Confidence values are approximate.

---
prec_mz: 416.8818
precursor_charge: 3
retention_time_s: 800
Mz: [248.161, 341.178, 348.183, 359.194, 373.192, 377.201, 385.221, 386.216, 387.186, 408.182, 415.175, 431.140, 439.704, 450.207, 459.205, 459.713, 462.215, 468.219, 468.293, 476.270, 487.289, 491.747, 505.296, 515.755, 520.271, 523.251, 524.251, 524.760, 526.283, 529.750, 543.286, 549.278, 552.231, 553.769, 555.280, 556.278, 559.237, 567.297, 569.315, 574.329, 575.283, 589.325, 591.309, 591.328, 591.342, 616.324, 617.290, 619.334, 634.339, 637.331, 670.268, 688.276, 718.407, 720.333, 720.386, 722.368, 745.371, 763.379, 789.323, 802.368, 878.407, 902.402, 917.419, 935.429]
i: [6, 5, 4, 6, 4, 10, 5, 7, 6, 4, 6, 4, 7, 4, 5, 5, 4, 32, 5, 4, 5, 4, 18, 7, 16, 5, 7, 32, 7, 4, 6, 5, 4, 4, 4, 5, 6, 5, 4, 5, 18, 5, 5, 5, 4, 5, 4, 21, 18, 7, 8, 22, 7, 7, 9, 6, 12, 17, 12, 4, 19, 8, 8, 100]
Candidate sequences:
#1 VTLGDEEKETK (0.99)
Mods: none
Molecular formula: C52H89N13O22
Calculated mass: 1247.6245 Da
Error: -0.8 ppm
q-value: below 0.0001
Observed mass: 1247.624 Da
Peaks accounted for:
* 935.43 = y8
* 524.76 = y9^2
* 468.22 = y8^2
* 878.41 = y7
* 505.30 = y4
* 575.28 = y10^2
* 634.34 = y5
* 763.38 = y6
* 745.37 = y6-H2O
* 377.20 = y3
* 917.42 = y8-H2O
* 439.70 = y7^2
* 515.76 = y9-H2O^2
* 248.16 = y2
* 359.19 = y3-H2O
* 387.19 = EEK internal
* 487.29 = y4-H2O
* 616.32 = y5-H2O
* 431.14 = GDEE internal
* 373.19 = y6-H2O^2

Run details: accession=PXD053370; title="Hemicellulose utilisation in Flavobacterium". Species sampled: Flavobacterium sp. F52. The sample: material: whole cells; medium: minimal A medium with glucose. Digested with trypsin. Recorded on Orbitrap Fusion.